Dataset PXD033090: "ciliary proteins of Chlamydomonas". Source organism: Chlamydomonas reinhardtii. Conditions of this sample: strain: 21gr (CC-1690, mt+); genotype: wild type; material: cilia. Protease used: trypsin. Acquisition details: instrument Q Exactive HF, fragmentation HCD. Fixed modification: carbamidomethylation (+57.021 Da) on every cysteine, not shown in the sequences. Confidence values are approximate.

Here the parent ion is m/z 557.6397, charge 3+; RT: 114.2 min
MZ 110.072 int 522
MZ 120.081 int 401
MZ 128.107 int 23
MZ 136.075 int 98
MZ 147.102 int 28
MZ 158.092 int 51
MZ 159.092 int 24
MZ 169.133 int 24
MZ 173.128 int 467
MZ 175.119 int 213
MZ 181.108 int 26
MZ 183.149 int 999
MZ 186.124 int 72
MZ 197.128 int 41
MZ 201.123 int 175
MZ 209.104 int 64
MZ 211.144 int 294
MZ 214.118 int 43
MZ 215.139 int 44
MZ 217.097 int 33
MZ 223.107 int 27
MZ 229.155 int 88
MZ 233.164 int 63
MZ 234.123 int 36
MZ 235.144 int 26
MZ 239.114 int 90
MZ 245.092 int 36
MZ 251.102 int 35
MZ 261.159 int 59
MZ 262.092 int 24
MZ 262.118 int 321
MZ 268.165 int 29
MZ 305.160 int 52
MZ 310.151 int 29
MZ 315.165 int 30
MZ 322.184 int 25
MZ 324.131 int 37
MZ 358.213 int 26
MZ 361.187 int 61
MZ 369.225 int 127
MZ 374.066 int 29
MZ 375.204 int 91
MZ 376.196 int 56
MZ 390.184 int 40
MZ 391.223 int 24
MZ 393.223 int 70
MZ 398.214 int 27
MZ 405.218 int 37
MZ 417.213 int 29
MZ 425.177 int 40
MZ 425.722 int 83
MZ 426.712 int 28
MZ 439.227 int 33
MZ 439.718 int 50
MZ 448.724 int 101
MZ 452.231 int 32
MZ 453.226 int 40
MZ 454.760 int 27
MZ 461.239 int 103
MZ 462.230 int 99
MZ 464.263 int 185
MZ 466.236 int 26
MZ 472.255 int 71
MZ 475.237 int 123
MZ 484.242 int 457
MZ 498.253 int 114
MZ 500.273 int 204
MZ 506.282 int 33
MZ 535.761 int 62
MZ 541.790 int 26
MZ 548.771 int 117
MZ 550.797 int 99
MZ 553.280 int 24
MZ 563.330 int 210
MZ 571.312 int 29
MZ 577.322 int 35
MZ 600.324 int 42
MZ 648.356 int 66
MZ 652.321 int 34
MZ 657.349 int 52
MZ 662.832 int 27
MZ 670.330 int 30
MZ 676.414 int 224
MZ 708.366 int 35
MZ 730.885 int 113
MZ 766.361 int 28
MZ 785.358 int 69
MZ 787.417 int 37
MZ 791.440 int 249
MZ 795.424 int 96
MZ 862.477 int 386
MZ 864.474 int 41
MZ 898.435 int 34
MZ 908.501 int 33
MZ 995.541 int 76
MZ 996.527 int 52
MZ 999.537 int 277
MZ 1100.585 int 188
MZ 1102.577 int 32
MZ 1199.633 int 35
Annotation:
* 183.149 = a2
* 110.072 = H immonium
* 173.128 = internal VT-CO
* 120.081 = F immonium
* 862.477 = y8
* 262.118 = internal FN
* 211.144 = b2
* 999.537 = y9
* 791.440 = y7
* 676.414 = y6
* 175.119 = y1
* 563.330 = y5
* 500.273 = y9++
* 1100.585 = y10
* 464.263 = y4
* 201.123 = internal VT
* 498.253 = b9++
* 730.885 = y13++
* 550.797 = y10++
* 375.204 = internal LFN
* 239.114 = internal TH
* 186.124 = internal NV-CO
* 472.255 = b4
* 393.223 = y3
* 209.104 = internal HA
* 233.164 = internal LF-CO
* 361.187 = internal FNV
* 261.159 = internal LF
* 376.196 = y3-NH3
* 305.160 = y2-NH3
* 657.349 = y12++
* 158.092 = y1-NH3
* 214.118 = internal NV
* 600.324 = y11++
* 425.177 = internal THAD
* 787.417 = y14++
* 324.131 = internal HAD
* 405.218 = b7++
* 234.123 = internal FN-CO
* 315.165 = internal NVT
* 310.151 = internal THA
* 358.213 = b3
* 541.790 = y10-H2O++
* 181.108 = internal HA-CO
* 322.184 = y2
First choice: PLFNVTHADIVAAFR
Reliability: 99%
Molecular formula: C78H119N21O20 | Explained intensity: 69% | Cleavages seen: 14 of 14 | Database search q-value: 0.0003